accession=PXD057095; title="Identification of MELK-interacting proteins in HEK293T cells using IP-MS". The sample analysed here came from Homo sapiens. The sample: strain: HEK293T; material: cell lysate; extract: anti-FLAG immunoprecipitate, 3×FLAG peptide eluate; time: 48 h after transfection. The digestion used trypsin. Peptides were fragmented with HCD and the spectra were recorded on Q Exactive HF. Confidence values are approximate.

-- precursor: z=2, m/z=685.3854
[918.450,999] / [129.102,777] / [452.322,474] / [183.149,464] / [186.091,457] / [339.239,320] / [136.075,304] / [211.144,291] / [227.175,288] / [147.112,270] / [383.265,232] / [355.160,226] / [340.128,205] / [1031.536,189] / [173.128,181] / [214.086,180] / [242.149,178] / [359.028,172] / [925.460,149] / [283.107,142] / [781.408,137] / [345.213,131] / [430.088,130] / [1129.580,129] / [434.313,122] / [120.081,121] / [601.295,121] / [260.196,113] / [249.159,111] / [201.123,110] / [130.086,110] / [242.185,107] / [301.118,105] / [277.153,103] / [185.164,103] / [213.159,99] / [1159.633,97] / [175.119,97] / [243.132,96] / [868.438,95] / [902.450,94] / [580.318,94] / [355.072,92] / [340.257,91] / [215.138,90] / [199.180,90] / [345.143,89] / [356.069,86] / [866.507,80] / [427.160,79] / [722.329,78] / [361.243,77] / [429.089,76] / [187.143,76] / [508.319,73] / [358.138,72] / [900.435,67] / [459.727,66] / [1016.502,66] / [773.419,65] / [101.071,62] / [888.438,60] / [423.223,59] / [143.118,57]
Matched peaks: y1 +K (147.112), y7 (722.329), y9 +PV (918.450), y9^2+ (459.727), y10 +I (1031.536), y11 +K (1159.633), y11^2+ (580.318), b2 +PI (211.144), b3 +K (339.239), b4 +I (452.322), y1-18 (129.102), y1-17 (130.086), y9-18 (900.435), b4-18 (434.313), a2 (183.149)
Best match: PIKIPVNSTGTDK
Confidence: moderate, 80%